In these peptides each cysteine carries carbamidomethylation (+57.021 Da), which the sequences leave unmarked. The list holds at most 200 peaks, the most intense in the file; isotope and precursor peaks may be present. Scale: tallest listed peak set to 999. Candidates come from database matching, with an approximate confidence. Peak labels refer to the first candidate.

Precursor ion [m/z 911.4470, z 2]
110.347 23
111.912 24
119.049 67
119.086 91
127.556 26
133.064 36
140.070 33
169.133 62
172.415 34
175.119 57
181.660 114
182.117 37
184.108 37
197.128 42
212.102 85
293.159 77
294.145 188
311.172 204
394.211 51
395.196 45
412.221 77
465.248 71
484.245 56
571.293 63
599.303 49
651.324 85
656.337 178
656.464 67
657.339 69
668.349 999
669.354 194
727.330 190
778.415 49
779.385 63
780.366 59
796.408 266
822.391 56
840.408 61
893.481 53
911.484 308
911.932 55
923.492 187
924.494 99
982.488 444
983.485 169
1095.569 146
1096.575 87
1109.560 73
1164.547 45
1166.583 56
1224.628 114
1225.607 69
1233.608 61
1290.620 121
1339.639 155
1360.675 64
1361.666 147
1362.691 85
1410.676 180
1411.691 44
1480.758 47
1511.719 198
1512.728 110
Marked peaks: 175.119 = y1 | 571.293 = y5 | 668.349 = y6 | 796.408 = y7 | 982.488 = y8 | 1095.569 = y9 | 1224.628 = y10 | 1339.639 = y11 | 1410.676 = y12 | 1511.719 = y13 | 212.102 = b2 | 311.172 = b3 | 412.221 = b4 | 727.330 = b7 | 840.408 = b8 | 651.324 = y6-NH3 | 779.385 = y7-NH3 | 293.159 = b3-H2O | 294.145 = b3-NH3 | 394.211 = b4-H2O | 395.196 = b4-NH3 | 465.248 = b5-H2O | 822.391 = b8-H2O | 1233.608 = b11-H2O | 1290.620 = b12-H2O | 184.108 = a2 | 169.133 = PV-CO internal | 197.128 = PV internal | 669.354 = y6 isotope | 983.485 = y8 isotope | 1096.575 = y9 isotope | 1411.691 = y12 isotope | 1512.728 = y13 isotope
Possible sequences:
* NPVTADEIWQPGPQNR	0.99
Calculated monoisotopic mass: 1820.8806 Da; Precursor mass error: -0.6 ppm; Share of listed intensity explained: 68%; Protein: Conserved protein (Rv1867, P95148); Species: Mycobacterium tuberculosis; Residues whose order the peaks leave open: N1-P2, G12-N15

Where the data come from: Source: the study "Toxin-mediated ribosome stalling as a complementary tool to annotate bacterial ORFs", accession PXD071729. The sample material stems from Mycobacterium tuberculosis H37Rv. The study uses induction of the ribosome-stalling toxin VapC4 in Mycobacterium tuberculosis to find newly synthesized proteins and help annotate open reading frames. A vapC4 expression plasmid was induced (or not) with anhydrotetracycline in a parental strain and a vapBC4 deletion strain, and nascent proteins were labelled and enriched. The protein sample was treated with trypsin for digestion. MS used: Orbitrap Eclipse.